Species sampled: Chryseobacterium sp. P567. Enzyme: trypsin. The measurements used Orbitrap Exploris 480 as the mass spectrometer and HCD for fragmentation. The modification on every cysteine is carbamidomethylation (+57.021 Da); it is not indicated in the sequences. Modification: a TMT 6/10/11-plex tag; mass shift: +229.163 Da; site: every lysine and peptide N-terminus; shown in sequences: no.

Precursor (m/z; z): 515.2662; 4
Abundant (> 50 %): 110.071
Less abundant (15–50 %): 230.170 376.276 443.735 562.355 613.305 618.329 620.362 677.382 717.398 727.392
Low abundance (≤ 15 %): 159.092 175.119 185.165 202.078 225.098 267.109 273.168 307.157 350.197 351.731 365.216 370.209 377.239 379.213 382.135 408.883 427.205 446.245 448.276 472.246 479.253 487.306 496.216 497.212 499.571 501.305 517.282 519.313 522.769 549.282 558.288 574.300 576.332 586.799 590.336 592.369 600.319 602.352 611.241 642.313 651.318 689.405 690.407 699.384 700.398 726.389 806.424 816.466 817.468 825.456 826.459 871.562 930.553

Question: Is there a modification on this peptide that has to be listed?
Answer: Yes, record deamidation on N12.

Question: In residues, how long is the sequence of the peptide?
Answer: 14 residues.

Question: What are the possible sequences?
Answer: FAATHEASAHEN(deam)WK
Confidence: very high, 99%

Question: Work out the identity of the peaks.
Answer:
ion	m/z
imm(H)	110.071
y2	562.355
y1	376.276
b4	620.362
cleaved tag	230.170
b6²⁺	443.735
y3	677.382
b3	519.313
b9-H2O²⁺	549.282
b7²⁺	479.253
b5²⁺	379.213
y4	806.424
b8²⁺	522.769
b2	448.276
b4-H2O	602.352
b3-H2O	501.305
imm(W)	159.092
b9²⁺	558.288
b12³⁺	499.571
y8²⁺	586.799
y5²⁺	472.246
b1	377.239
internal-HE	267.109
y9-H2O²⁺	642.313
b5-H2O²⁺	370.209
y2-NH3²⁺	273.168
internal-HEN(deam)	382.135
a4	592.369
y9²⁺	651.318

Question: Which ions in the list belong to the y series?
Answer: y1, y2, y3, y4, y5, y8 and y9.

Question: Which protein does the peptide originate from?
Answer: Nitronate monooxygenase (EU348_16515, A0A411DU54, Chryseobacterium indologenes), residues 199 to 212.

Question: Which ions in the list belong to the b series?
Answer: b1, b2, b3, b4, b5, b6, b7, b8, b9 and b12.